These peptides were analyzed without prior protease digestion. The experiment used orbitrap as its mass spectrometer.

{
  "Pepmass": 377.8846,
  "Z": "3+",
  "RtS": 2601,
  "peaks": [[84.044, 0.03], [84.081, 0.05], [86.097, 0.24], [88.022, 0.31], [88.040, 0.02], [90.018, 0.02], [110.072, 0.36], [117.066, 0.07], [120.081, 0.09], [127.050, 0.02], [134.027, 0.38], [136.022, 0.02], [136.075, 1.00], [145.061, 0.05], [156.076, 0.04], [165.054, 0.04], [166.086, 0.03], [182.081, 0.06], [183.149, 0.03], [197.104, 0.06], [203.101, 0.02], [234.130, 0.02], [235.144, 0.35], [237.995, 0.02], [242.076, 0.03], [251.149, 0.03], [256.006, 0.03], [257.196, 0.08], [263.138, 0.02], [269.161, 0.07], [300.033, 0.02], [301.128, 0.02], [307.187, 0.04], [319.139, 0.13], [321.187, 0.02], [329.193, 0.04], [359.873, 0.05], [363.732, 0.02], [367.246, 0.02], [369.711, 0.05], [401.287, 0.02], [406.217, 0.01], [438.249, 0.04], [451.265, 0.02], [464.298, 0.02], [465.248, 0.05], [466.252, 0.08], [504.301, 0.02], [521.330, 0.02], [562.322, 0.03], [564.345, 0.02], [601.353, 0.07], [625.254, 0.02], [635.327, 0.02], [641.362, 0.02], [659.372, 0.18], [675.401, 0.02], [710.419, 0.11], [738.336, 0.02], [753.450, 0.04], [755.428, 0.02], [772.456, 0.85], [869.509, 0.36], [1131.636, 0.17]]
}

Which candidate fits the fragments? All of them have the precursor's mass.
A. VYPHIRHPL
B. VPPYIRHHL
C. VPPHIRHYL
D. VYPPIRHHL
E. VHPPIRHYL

Option D. Matching b and y ions: 3 for A, 4 for B, 0 for C, 7 for D and 0 for E.

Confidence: 0.99
Peak labels: 86.10 = imm. L/I; 110.07 = imm. H; 136.08 = imm. Y; 235.14 = a_2; 251.15 = y_2-H2O; 263.14 = b_2; 269.16 = y_2; 367.25 = int. PIR; 406.22 = y_3; 464.30 = int. PPIR; 504.30 = int. PIRH; 562.32 = y_4; 601.35 = int. PPIRH; 641.36 = int. PIRHH; 675.40 = y_5; 755.43 = y_6-NH3; 772.46 = y_6; 869.51 = y_7; 1131.64 = precursor